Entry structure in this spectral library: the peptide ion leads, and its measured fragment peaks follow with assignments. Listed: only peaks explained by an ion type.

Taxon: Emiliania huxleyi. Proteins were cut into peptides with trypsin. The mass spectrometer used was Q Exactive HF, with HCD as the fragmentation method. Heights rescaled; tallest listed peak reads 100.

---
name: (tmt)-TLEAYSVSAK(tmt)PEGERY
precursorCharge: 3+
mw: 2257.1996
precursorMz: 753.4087
peakList:
  112.087: 3  # Imm-R-NH3
  136.076: 26  # Imm-Y
  141.066: 1  # int. SA-H2O
  159.076: 3  # int. SA
  187.071: 3  # int. EG
  199.108: 4  # int. PE-CO
  215.139: 5  # int. LE-CO
  227.103: 6  # int. PE
  230.170: 100  # intact tag
  243.134: 6  # int. LE
  284.125: 4  # int. PEG
  303.223: 13  # a1
  314.171: 3  # int. LEA
  321.156: 9  # y2-NH3
  331.218: 31  # b1
  338.182: 15  # y2
  343.173: 2  # int. GER
  413.167: 5  # int. PEGE
  416.307: 7  # a2
  426.291: 3  # b2-H2O
  429.302: 5  # int. AK(tmt)
  444.302: 17  # b2
  455.318: 3  # int. K(tmt)P
  516.336: 6  # int. SAK(tmt)
  524.247: 23  # y4
  545.350: 9  # a3
  573.345: 42  # b3
  615.403: 1  # int. VSAK(tmt)
  616.387: 3  # a4
  626.372: 2  # b4-H2O
  633.339: 7  # y9++
  644.382: 38  # b4
  733.315: 5  # y6-NH3
  747.738: 3  # precursor-NH3+++
  750.342: 13  # y6
  779.450: 3  # a5
  807.446: 12  # b5
  843.435: 1  # y13++
  867.986: 3  # b12++
  876.466: 11  # b6-H2O
  894.478: 12  # b6
  961.017: 3  # b14++
  975.536: 7  # b7-H2O
  993.542: 3  # b7
  1080.577: 2  # b8
  1265.670: 3  # y9
ID confidence: 99%

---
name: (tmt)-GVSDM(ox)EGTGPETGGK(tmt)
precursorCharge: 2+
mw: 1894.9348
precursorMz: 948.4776
peakList:
  230.171: 100  # intact tag
  259.197: 18  # a1
  287.192: 52  # b1
  358.265: 43  # a2
  376.276: 24  # y1
  386.260: 27  # b2
  433.298: 17  # y2
  445.298: 7  # a3
  455.282: 3  # b3-H2O
  473.293: 16  # b3
  490.320: 36  # y3
  560.324: 8  # a4
  570.309: 3  # b4-H2O
  588.320: 88  # b4
  591.367: 32  # y4
  671.357: 7  # b5-CH4SO
  717.350: 2  # b5-H2O
  800.399: 11  # b6-CH4SO
  817.462: 10  # y6
  857.420: 6  # b7-CH4SO
  874.486: 20  # y7
  916.476: 44  # precursor-CH4SO++
  958.469: 3  # b8-CH4SO
  975.532: 7  # y8
  1014.541: 2  # y9-H2O
  1015.487: 3  # b9-CH4SO
  1032.553: 8  # y9
  1033.554: 10  # y9 isotope
ID confidence: 99%

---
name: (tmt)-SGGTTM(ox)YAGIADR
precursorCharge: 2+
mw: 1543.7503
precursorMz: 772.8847
peakList:
  112.087: 7  # Imm-R-NH3
  136.076: 22  # Imm-Y
  157.109: 6  # y1-H2O
  158.093: 23  # y1-NH3
  175.119: 100  # y1
  230.170: 87  # intact tag
  273.119: 12  # y2-NH3
  289.208: 20  # a1
  290.146: 3  # y2
  292.129: 3  # int. YAG
  317.202: 18  # b1
  344.157: 7  # y3-NH3
  346.229: 4  # a2
  361.183: 6  # y3
  374.224: 9  # b2
  403.251: 3  # a3
  431.245: 12  # b3
  504.298: 8  # a4
  514.262: 3  # y5-NH3
  514.282: 2  # b4-H2O
  531.289: 6  # y5
  532.293: 12  # b4
  602.326: 6  # y6
  605.345: 7  # a5
  615.331: 6  # b5-H2O
  633.341: 16  # b5
  716.378: 18  # b6-CH4SO
  740.884: 45  # precursor-CH4SO++
  748.362: 2  # y7-NH3
  765.389: 5  # y7
  848.427: 5  # y8-CH4SO
  879.441: 10  # b7-CH4SO
  949.475: 3  # y9-CH4SO
  950.477: 12  # b8-CH4SO
  1007.501: 19  # b9-CH4SO
  1050.521: 2  # y10-CH4SO
  1071.496: 1  # b9
  1120.584: 3  # b10-CH4SO
  1164.564: 3  # y12-CH4SO
  1165.566: 3  # y12-CH4SO isotope
  1306.645: 4  # b12-CH4SO
ID confidence: 99%

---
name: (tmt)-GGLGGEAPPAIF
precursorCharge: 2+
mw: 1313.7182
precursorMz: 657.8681
peakList:
  102.056: 5  # Imm-E
  120.081: 33  # Imm-F
  166.087: 12  # y1
  230.171: 93  # intact tag
  244.093: 5  # int. GGE
  259.197: 3  # a1
  266.150: 100  # int. APP
  279.171: 14  # y2
  282.182: 13  # int. PAI
  287.192: 7  # b1
  316.219: 3  # a2
  337.188: 4  # int. APPA
  344.213: 11  # b2
  379.234: 26  # int. PPAI
  429.303: 11  # a3
  447.261: 6  # y4
  457.298: 25  # b3
  514.320: 20  # b4
  543.346: 3  # a5
  544.313: 24  # y5
  571.341: 28  # b5
  672.388: 33  # a6
  700.383: 92  # b6
  743.426: 13  # a7
  753.410: 9  # b7-H2O
  771.421: 88  # b7
  868.472: 4  # b8
  1036.565: 3  # b10
ID confidence: 99%

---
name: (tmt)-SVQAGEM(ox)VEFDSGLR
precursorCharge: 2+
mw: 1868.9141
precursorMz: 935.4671
peakList:
  112.087: 4  # Imm-R-NH3
  120.081: 3  # Imm-F
  157.109: 2  # y1-H2O
  158.093: 12  # y1-NH3
  175.119: 37  # y1
  187.071: 3  # int. GE
  230.170: 100  # intact tag
  271.177: 4  # y2-NH3
  288.204: 2  # y2
  289.207: 22  # a1
  317.202: 53  # b1
  345.225: 3  # y3
  388.276: 22  # a2
  398.260: 3  # b2-H2O
  414.246: 2  # y4-H2O
  415.230: 6  # y4-NH3
  416.270: 24  # b2
  432.257: 73  # y4
  516.335: 4  # a3
  544.330: 32  # b3
  587.372: 4  # a4
  615.366: 11  # b4
  672.388: 7  # b5
  694.352: 9  # y6
  801.429: 9  # b6
  884.467: 8  # b7-CH4SO
  903.465: 17  # precursor-CH4SO++
  1005.500: 7  # y9-CH4SO
  1112.578: 2  # b9-CH4SO
ID confidence: 99%

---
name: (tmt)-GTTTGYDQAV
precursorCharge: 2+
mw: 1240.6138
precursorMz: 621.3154
peakList:
  101.072: 4  # Imm-Q
  118.087: 14  # y1
  136.076: 100  # Imm-Y
  159.077: 1  # int. TG
  171.113: 2  # y2-H2O
  172.108: 1  # int. QA-CO
  189.124: 12  # y2
  193.097: 24  # int. GY-CO
  200.103: 4  # int. QA
  221.092: 10  # int. GY
  230.170: 19  # intact tag
  244.093: 18  # int. DQ
  251.103: 3  # int. YD-CO
  279.098: 13  # int. YD
  287.192: 7  # b1
  299.171: 3  # y3-H2O
  315.131: 2  # int. DQA
  336.119: 6  # int. GYD
  360.244: 4  # a2
  388.239: 12  # b2
  437.167: 2  # int. TGYD
  461.293: 3  # a3
  471.277: 5  # b3-H2O
  489.288: 13  # b3
  562.340: 7  # a4
  572.325: 6  # b4-H2O
  590.335: 24  # b4
  619.362: 4  # a5
  629.346: 7  # b5-H2O
  647.356: 55  # b5
  782.425: 10  # a6
  810.419: 9  # b6
  925.447: 10  # b7
ID confidence: 99%